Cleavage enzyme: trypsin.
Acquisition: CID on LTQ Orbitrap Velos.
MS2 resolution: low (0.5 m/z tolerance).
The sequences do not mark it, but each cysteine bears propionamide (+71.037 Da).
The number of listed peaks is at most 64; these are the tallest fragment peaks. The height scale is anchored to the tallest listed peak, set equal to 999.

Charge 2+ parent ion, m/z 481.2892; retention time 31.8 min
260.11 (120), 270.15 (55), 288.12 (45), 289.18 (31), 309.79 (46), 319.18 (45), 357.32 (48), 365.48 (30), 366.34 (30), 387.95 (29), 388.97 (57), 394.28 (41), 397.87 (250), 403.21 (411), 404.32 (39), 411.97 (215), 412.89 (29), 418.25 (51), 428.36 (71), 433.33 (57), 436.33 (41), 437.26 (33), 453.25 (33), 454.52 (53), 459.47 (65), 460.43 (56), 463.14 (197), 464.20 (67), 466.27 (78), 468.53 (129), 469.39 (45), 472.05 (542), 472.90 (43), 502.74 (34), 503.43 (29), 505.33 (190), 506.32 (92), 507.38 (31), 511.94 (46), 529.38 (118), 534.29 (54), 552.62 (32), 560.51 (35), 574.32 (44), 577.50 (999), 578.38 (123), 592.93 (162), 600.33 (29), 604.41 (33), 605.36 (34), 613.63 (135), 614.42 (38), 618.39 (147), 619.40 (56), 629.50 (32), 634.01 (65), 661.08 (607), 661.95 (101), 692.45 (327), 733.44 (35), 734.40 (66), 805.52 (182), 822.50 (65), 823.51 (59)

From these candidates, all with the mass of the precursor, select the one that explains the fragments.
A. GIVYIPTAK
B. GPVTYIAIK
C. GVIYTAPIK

The answer is C. Compare the matched b and y ions: 6 for A, 3 for B and 12 for C.

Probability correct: 0.99
Labelled peaks:
y2 260.11
y3 357.32
y4 428.36
y5 529.38
y6 692.45
y7 805.52
y7 2+ 403.21
b3 270.15
b4 433.33
b5 534.29
b6 605.36
precursor-H2O 2+ 472.05